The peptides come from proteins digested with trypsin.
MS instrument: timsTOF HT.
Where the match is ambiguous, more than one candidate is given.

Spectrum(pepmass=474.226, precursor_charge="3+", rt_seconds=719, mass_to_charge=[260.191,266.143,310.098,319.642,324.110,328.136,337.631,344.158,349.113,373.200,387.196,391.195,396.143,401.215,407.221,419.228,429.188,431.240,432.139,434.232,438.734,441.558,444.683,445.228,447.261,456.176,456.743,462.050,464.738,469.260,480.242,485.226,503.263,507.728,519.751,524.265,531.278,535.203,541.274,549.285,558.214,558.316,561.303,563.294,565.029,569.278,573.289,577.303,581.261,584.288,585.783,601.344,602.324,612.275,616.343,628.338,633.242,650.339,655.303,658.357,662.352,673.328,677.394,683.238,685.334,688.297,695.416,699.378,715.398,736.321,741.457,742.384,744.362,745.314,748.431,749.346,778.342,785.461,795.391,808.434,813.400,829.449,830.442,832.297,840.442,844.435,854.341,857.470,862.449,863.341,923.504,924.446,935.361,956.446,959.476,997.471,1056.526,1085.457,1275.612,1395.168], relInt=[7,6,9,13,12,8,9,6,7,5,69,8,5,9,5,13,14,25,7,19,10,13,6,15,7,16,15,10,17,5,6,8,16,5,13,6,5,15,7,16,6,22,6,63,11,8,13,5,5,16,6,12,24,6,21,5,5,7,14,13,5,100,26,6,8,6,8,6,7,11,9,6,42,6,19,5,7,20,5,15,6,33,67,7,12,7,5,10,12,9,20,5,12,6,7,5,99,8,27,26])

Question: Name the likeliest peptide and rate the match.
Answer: SYNPEDLSKPDR (very strong)

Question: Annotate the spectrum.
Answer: 1056.526 y(9), 387.196 y(3), 830.442 y(7), 602.324 y(5), 715.398 y(6), 959.476 y(8), 480.242 y(8)^2+, 585.783 y(10)^2+, 813.400 y(7)-NH3

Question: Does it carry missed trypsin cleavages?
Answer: No, none.

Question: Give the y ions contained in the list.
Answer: y3, y5, y6, y7, y8, y9 and y10.

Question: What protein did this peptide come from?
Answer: Fibrinogen gamma chain (FGG, A0A8D1JIK3), residues 94 to 105 (other genes whose proteins hold it: 2).